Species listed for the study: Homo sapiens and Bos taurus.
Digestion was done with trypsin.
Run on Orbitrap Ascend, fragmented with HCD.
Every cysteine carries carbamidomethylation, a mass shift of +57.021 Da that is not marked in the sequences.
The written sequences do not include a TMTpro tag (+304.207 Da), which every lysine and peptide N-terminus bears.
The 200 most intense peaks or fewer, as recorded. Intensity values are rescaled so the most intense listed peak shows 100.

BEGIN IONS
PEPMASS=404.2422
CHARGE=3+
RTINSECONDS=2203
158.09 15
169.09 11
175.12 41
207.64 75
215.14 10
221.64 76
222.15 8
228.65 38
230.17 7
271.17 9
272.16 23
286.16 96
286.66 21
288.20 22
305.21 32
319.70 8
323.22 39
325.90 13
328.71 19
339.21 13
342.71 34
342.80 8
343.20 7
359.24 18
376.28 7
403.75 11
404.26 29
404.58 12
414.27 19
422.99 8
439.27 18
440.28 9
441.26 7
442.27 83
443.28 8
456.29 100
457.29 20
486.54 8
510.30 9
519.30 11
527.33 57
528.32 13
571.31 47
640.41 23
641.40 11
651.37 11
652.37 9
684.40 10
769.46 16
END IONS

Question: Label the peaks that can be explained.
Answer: 175.12 = y1 +R | 288.20 = y2 +L | 359.24 = y3 +A | 456.29 = y4 +P | 228.65 = y4++ | 527.33 = y5 +A | 640.41 = y6 +L | 769.46 = y7 +E | 442.27 = b1 +H | 221.64 = b1++ | 571.31 = b2 +E | 286.16 = b2++ | 684.40 = b3 +L | 342.71 = b3++ | 158.09 = y1-NH3 | 271.17 = y2-NH3 | 439.27 = y4-NH3 | 510.30 = y5-NH3 | 414.27 = a1 | 169.09 = internal AP | 305.21 = cleaved tag | 286.66 = b2++ isotope | 443.28 = b1 isotope | 457.29 = y4 isotope

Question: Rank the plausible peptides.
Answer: HELAPALR (prob. 99%)

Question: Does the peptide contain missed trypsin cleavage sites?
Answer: No, none.

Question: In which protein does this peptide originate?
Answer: FH1/FH2 domain-containing protein 1 (FHOD1, Q9Y613, Homo sapiens), residues 919 to 926.

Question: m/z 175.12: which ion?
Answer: The peak at m/z 175.12 comes from y1, that is, the last residue (R), charge 1+.

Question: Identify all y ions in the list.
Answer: y1, y2, y3, y4, y5, y6 and y7.